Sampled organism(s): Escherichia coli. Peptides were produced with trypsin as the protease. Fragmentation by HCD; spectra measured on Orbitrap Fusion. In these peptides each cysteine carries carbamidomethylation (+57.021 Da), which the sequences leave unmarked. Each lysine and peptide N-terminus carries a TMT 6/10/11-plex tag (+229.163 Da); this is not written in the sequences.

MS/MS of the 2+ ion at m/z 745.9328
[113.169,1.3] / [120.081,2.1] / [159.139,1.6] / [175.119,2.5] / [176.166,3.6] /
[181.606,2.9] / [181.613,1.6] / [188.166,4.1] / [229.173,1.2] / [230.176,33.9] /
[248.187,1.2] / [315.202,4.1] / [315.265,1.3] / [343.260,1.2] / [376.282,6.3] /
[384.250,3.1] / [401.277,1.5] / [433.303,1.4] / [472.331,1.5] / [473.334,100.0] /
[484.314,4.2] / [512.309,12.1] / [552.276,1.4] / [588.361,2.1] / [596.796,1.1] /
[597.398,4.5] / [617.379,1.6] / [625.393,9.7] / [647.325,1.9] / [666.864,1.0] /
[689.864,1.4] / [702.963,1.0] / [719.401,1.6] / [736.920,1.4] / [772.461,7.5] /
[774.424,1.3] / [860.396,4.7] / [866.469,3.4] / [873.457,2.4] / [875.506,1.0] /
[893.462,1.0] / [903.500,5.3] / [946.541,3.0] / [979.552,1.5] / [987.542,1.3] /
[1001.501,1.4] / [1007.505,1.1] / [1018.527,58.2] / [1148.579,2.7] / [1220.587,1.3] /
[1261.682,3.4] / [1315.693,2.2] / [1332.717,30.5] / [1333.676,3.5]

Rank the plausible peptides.
PGQLFMDPK (prob. 99%)

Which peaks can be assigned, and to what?
473.334 = y2, 1018.527 = b7, 512.309 = b3, 625.393 = b4, 772.461 = b5, 376.282 = y1, 903.500 = b6, 597.398 = a4, 484.314 = a3, 866.469 = y5, 384.250 = b2, 588.361 = y3, 120.081 = immonium F, 719.401 = y4, 979.552 = y6, 1001.501 = b7-NH3, 736.920 = precursor-H2O++, 875.506 = a6

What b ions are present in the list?
b2, b3, b4, b5, b6 and b7.

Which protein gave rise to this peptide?
Glutamate decarboxylase alpha (gadA, P58228), residues 184 to 192; number of other genes with the same peptide: 1.

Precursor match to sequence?
Calculated m/z 745.9257 implies an error of +9.5 ppm.